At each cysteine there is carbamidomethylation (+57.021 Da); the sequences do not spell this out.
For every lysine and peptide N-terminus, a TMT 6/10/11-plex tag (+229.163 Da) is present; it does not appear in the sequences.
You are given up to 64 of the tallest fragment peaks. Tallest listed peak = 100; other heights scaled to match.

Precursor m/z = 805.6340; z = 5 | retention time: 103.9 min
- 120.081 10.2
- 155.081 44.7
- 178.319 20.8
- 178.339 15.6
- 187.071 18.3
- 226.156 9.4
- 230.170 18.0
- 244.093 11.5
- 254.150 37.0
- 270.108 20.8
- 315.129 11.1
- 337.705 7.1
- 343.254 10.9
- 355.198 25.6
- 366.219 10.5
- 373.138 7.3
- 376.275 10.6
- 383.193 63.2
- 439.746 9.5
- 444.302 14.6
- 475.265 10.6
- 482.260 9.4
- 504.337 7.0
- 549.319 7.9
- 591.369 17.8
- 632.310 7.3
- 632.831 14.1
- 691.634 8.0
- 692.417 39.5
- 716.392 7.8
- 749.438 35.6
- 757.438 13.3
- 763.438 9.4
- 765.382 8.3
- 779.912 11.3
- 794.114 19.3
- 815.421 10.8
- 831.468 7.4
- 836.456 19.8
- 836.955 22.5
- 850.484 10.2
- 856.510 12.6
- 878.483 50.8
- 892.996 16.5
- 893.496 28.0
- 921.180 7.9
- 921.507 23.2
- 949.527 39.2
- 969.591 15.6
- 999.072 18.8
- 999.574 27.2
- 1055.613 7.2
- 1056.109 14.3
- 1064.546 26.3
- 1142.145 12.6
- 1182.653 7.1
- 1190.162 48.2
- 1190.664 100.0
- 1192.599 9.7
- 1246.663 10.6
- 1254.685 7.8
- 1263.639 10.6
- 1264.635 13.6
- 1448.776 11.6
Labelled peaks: y4 549.319 | y6 815.421 | y10++ 779.912 | y11++ 836.456 | y12++ 892.996 | y14++ 999.072 | y15++ 1055.613 | y18++ 1190.162 | y19++ 1254.685 | y22+++ 921.180 | b1 343.254 | b2 444.302 | b3 591.369 | b4 692.417 | b5 749.438 | b6 878.483 | b7 949.527 | b8 1064.546 | b9 1192.599 | b10 1263.639 | a6 850.484 | PGV internal 254.150 | PGD internal 270.108 | ADQ internal 315.129 | GEAD internal 373.138 | PGVE internal 383.193 | PGDIV internal 482.260 | Imm-F 120.081 | tag ion 230.170 | y11++ isotope 836.955 | y12++ isotope 893.496 | y22+++ isotope 921.507 | y14++ isotope 999.574 | y15++ isotope 1056.109 | y18++ isotope 1190.664 | b10 isotope 1264.635
Proposed sequence: ITFTGEADQAPGVEPGDIVLLLQEKEHEVFQR
Probability correct: 0.99
Mods: only the fixed ones
Theoretical neutral mass: 4023.1359 Da
Explained intensity: 69%
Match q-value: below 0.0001
Protein's organism: Homo sapiens
Measured neutral mass: 4023.134 Da
Residues whose order the peaks leave open: P11-V13, P15-D17, V19-L20, Q23-E26, H27-E28, V29-R32
Probably mixed in: ISVNNVLPVFDNLMQQK (3+), giving y1 376.275 | y2 504.337 | b5 757.438 | y4 763.438 | b6 856.510 | b7 969.591 | y10 1448.776

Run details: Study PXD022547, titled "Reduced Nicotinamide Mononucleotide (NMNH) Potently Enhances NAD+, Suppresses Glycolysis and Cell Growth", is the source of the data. Sample: Homo sapiens. Conditions of this sample: material: cultured cells. Protein cleavage by trypsin. The spectra come from Orbitrap Fusion Lumos, and fragmentation was by HCD.